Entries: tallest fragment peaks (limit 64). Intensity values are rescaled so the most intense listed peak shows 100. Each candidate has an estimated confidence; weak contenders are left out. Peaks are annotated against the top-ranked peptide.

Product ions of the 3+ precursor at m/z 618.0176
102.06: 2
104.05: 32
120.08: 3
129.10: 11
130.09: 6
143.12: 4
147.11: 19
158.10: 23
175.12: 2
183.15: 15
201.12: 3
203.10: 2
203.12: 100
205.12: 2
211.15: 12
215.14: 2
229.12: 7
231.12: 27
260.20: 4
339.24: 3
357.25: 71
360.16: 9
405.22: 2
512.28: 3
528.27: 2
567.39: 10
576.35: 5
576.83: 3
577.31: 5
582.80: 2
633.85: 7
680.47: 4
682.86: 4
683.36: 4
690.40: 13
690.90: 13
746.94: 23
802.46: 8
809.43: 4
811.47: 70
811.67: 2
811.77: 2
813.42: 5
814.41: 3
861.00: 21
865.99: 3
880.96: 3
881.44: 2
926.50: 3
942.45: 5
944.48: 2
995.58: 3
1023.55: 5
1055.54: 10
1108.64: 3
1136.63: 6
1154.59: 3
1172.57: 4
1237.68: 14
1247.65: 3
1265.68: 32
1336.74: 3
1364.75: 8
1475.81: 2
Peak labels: a2 (203.12), y3 (357.25), y14²⁺ (811.47), M immonium (104.05), b2 (231.12), y13²⁺ (746.94), y15²⁺ (861.00), y1 (147.11), internal-LP-CO (183.15), y12²⁺ M+1 (690.90), y12²⁺ (690.40), internal-LP (211.15), y1-H2O (129.10), y5 (567.39), b3 (360.16), y14-H2O²⁺ (802.46), y11²⁺ (633.85), internal-VE (229.12), y1-NH3 (130.09), y10²⁺ (576.35), y2 (260.20), b10 (1172.57), y6 (680.47), internal-VE-CO (201.12), y9 (995.58), y3-H2O (339.24), E immonium (102.06)
Top hit: MVELLDRGEELPIPIK (99%)
Mods: none
Elemental formula: C83H142N20O25S
Calculated mass: 1851.0176 Da
Error: +7.2 ppm
Share of listed intensity explained: 73%
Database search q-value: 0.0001
Protein: Fumarate hydratase subunit beta (SAMN02745219_00423, A0A1M6BK65)
Residues: 41-56
Neutral mass: 1851.031 Da

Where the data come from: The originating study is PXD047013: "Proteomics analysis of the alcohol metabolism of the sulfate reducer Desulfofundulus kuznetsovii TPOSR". The biological source of the sample is Desulfofundulus sp. TPOSR. Sample conditions: strain: TPOSR (DSM 110707); genome: GCF_011393055.1; material: cells; treatment: lactate (20 mM) as electron donor; time: mid-exponential phase. Digestion protease: trypsin. Instrument: Orbitrap Exploris 480; fragmentation: HCD.